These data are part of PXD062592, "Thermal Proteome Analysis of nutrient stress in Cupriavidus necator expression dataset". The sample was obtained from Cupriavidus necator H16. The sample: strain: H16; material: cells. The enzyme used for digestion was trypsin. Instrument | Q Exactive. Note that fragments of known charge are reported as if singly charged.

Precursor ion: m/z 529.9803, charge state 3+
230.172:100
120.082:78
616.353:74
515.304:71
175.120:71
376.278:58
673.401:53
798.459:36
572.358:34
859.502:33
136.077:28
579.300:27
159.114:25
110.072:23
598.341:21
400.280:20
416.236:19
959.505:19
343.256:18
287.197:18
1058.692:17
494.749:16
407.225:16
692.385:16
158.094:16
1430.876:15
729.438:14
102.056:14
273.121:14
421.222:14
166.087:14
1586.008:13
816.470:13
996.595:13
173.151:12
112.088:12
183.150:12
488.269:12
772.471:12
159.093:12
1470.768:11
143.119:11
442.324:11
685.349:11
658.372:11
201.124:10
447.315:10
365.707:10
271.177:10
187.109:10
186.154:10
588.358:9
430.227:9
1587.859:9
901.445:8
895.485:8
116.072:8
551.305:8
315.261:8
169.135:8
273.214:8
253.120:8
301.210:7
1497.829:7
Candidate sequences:
#1 (tmt)-GLDTISVTGNILR, 99%
Mods: a TMT 6/10/11-plex tag on the N-terminus
Calculated mass: 1586.9195 Da
Precursor error: -0.2 ppm
Matched intensity: 46%
Cleavages seen: 8 of 12
Organism: Cupriavidus necator
Identified fragments:
175.120  y1
572.358  y5
673.401  y6
772.471  y7
859.502  y8
400.280  b2
515.304  b3
616.353  b4
729.438  b5
816.470  b6
158.094  y1-NH3
271.177  y2-NH3
598.341  b4-H2O
798.459  b6-H2O
588.358  a4
273.121  int. TGN
112.088  imm R-NH3
230.172  intact tag